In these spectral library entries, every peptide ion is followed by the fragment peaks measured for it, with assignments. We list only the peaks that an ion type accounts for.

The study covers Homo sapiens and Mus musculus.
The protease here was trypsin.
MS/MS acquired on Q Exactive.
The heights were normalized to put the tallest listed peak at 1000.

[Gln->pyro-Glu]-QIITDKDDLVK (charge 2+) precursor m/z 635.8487
101.071(91) <immonium Q>, 129.102(846) <y1-H2O>, 130.086(478) <y1-NH3>, 147.113(1000) <y1>, 187.144(79) <internal IT-CO>
197.128(215) <a2>, 215.138(119) <internal IT>, 225.124(57) <b2>, 244.128(54) <internal DK>, 246.181(227) <y2>
310.212(76) <a3>, 338.207(159) <b3>, 344.144(51) <internal DDL>, 359.207(64) <y6 2+>, 359.264(146) <y3>
416.725(54) <y7 2+>, 421.244(53) <b4-H2O>, 439.254(114) <b4>, 467.248(346) <y8 2+>, 472.238(73) <internal KDDL>
474.292(102) <y4>, 504.254(57) <b9-H2O 2+>, 523.790(204) <y9 2+>, 571.308(108) <y5-H2O>, 589.319(123) <y5>
626.847(73) <precursor-H2O 2+>, 717.414(180) <y6>, 797.402(92) <b7>, 832.439(250) <y7>, 912.428(319) <b8>
933.487(464) <y8>, 997.519(63) <a9>, 1025.513(112) <b9>
Confidence in the match: firm, 99%

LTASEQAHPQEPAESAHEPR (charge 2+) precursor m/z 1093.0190
175.119(22) <y1>, 197.127(17) <b2-H2O>, 272.172(357) <y2>, 401.214(40) <y3>, 538.270(32) <y4>
609.311(21) <y5>, 612.300(27) <b6-H2O>, 630.312(45) <b6>, 673.350(17) <a7>, 674.320(19) <y12 2+>
683.336(57) <b7-H2O>, 696.339(91) <y6>, 701.345(106) <b7>, 733.845(42) <y13-H2O 2+>, 734.343(53) <y13-NH3 2+>
742.850(93) <y13 2+>, 810.412(236) <a8>, 820.394(63) <b8-H2O>, 825.390(22) <y7>, 838.406(476) <b8>
842.400(50) <y15 2+>, 906.912(22) <y16 2+>, 950.440(17) <y17 2+>, 950.941(33) <y17 2+ M+1>, 985.952(37) <y18 2+>
986.457(52) <y18 2+ M+1>, 993.476(273) <y9>, 1036.478(20) <y19 2+>, 1063.520(68) <b10>, 1084.019(99) <precursor-H2O 2+>
1084.515(203) <precursor-NH3 2+>, 1122.519(52) <y10>, 1192.555(124) <b11>, 1250.582(41) <y11>, 1330.621(52) <y12-NH3>
1347.632(1000) <y12>, 1466.661(17) <y13-H2O>, 1484.695(106) <y13>, 1489.695(25) <b14>, 1490.703(27) <b14 M+1>
1555.743(63) <y14>, 1784.845(22) <b17>, 1913.884(85) <b18>
Confidence in the match: firm, 99%

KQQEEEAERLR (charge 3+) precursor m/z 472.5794
101.072(141) <immonium Q>, 101.108(83) <a1>, 102.055(158) <immonium E>, 112.088(40) <immonium R-NH3>, 175.119(339) <y1>
222.657(43) <y3 2+>, 239.151(67) <b2-H2O>, 240.134(153) <b2-NH3>, 257.161(53) <b2>, 288.202(43) <y2>
322.696(206) <y5 2+>, 387.218(140) <y6 2+>, 451.738(123) <y7 2+>, 466.905(887) <precursor-NH3 3+>, 507.254(42) <y8-H2O 2+>
516.258(225) <y8 2+>, 556.321(67) <y4-NH3>, 571.286(190) <y9-H2O 2+>, 571.780(274) <y9-NH3 2+>, 580.290(696) <y9 2+>
635.312(343) <y10-H2O 2+>, 635.808(684) <y10-NH3 2+>, 644.318(1000) <y10 2+>
Confidence in the match: firm, 99%

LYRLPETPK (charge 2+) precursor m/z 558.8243
84.045(96) <immonium E-H2O>, 84.081(389) <immonium K-NH3>, 86.097(1000) <immonium L/I>, 101.108(63) <immonium K>, 102.055(84) <immonium E>
112.087(77) <immonium R-NH3>, 129.102(580) <y1-H2O>, 130.086(111) <y1-NH3>, 136.076(165) <immonium Y>, 147.113(238) <y1>
226.155(186) <y2-H2O>, 244.165(639) <y2>, 249.159(110) <a2>, 277.155(43) <b2>, 345.212(97) <y3>
433.258(62) <b3>, 546.337(48) <b4>, 549.817(343) <precursor-H2O 2+>, 744.441(94) <a6>, 772.438(203) <b6>
845.493(94) <a7>, 855.474(118) <b7-H2O>, 873.483(256) <b7>
Confidence in the match: firm, 99%